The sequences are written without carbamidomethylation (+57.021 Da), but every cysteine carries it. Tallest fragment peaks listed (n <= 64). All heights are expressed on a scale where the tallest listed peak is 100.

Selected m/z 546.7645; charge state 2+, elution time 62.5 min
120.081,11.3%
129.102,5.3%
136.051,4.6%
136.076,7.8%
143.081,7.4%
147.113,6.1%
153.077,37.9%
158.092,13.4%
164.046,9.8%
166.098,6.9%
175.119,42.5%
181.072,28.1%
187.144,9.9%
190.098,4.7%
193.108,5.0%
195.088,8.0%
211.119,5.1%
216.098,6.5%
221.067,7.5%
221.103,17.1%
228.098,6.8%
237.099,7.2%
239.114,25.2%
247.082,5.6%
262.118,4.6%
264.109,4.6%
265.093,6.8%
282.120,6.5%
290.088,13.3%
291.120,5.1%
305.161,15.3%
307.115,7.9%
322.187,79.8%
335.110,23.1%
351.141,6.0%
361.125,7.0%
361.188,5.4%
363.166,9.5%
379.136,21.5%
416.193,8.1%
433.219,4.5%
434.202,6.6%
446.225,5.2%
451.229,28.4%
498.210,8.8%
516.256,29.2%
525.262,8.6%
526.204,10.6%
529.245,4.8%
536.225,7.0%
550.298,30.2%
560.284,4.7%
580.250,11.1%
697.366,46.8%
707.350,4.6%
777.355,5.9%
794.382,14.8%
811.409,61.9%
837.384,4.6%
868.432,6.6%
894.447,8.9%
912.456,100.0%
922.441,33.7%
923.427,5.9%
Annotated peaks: y1 +R (175.119), y2 +F (322.187), y3 +E (451.229), y4 +V (550.298), y5 +F (697.366), y6 +N (811.409), y7 +T (912.456), b1 +(carb)-H (181.072), b2 +T (282.120), y1-NH3 (158.092), y2-NH3 (305.161), y3-H2O (433.219), y3-NH3 (434.202), y6-NH3 (794.382), y7-H2O (894.447), b2-H2O (264.109), b3-NH3 (379.136), b4-NH3 (526.204), a1 (153.077), int(TN) (216.098), int(NF) (262.118), int(NFV) (361.188), int(TNF) (363.166), immonium F (120.081)
Hits:
1. (carb)-HTNFVEFR (prob. 99%)
Mods: carbamylation on the N-terminus | Calculated monoisotopic mass: 1091.5148 Da | Matched intensity: 62% | Bonds covered: 7 of 7 | Order not shown by the fragments: none

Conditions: The sample derives from Homo sapiens. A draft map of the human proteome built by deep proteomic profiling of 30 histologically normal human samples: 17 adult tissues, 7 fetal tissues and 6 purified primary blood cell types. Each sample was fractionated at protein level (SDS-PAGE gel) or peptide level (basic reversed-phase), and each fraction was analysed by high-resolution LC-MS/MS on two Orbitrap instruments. The sample: clinical group: histologically normal; time: fetal; material: brain; extract: basic reversed-phase peptide fractionation; method: basic reversed-phase fractionation, LTQ Orbitrap Elite; fraction: 05. Digestion protease: trypsin. The data were collected using HCD fragmentation.